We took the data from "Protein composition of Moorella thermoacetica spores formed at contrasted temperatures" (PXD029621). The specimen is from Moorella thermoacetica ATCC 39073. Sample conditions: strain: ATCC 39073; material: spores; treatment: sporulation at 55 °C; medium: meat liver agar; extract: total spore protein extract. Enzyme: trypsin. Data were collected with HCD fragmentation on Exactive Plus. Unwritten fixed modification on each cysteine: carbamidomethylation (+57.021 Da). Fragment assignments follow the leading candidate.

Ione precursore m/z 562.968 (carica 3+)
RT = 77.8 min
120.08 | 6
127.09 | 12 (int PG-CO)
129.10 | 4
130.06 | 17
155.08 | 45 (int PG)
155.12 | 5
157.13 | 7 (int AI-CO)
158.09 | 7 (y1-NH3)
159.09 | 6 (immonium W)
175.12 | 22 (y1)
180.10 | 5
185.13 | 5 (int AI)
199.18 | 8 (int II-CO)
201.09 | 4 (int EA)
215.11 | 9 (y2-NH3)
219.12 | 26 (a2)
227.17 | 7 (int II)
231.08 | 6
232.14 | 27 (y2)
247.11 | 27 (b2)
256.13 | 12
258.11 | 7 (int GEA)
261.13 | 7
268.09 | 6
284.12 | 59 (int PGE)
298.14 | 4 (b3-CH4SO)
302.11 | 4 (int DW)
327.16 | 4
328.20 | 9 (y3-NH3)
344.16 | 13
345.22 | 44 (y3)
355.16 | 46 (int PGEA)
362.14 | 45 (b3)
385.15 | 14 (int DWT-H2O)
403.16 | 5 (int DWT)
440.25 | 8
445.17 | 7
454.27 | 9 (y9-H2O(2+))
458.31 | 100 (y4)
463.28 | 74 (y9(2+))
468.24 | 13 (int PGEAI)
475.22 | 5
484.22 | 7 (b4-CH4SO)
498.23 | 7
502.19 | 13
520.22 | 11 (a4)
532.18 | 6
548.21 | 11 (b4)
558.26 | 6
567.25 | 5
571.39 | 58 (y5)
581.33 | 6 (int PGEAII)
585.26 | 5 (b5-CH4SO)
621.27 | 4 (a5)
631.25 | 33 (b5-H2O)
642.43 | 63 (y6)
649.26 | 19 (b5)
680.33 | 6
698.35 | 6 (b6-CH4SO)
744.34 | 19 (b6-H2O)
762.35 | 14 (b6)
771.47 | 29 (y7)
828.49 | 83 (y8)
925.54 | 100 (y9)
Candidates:
#1 M[Oxidation]VDWTIPGEAIILGR, very high, 99%
Mods: oxidation on M1
Matched intensity: 88%
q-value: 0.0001
Neutral mass: 1685.882 Da